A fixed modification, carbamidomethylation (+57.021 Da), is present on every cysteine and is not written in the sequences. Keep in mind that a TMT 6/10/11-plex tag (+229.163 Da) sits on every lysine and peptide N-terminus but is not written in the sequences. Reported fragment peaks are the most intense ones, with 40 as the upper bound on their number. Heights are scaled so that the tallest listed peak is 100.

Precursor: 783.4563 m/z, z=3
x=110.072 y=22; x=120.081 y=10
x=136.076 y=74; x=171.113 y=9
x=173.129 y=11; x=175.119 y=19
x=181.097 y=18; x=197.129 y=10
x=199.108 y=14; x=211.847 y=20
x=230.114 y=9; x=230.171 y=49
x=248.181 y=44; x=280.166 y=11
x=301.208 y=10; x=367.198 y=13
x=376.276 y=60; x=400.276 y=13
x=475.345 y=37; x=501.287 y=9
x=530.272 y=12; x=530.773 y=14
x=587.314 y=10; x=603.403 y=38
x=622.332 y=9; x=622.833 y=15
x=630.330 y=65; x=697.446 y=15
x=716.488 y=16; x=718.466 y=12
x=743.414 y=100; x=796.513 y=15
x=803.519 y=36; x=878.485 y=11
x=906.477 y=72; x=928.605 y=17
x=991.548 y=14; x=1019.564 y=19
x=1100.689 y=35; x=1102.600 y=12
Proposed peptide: AAEELYLTQPTVSIQVK (confident)
Modifications: only the fixed ones
Theoretical neutral mass: 2347.3405 Da
Cleavages seen: 12 of 16
Organism: Synechococcus elongatus
Residues the ladder does not order: A2-E3, T8-Q9, P10-V12
Marked peaks: 376.276 y1, 475.345 y2, 603.403 y3, 716.488 y4, 803.519 y5, 1100.689 y8, 301.208 b1, 501.287 b3, 630.330 b4, 743.414 b5, 906.477 b6, 1019.564 b7, 1102.600 b8-H2O, 878.485 a6, 171.113 int PT-CO, 181.097 int PT-H2O, 199.108 int PT, 230.114 int TQ, 136.076 imm(Y), 230.171 cleaved tag
Probably mixed in: AVPVTVIQAGPCPITQIK/3 at m/z 784.14, with 400.276 b2, 697.446 b5, 718.466 y4, 796.513 b6, 928.605 y6

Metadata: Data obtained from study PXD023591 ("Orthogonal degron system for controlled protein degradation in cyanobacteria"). Sample origin: Synechococcus elongatus PCC 7942 = FACHB-805. Sample details: strain: PCC 7942; method: TMT labelling, nanoLC-MS/MS Q Exactive HF-X, HCD DDA; mixed conditions: uninduced, 2 h induced, 4 h induced degron system (3 replicates each). Protease: trypsin.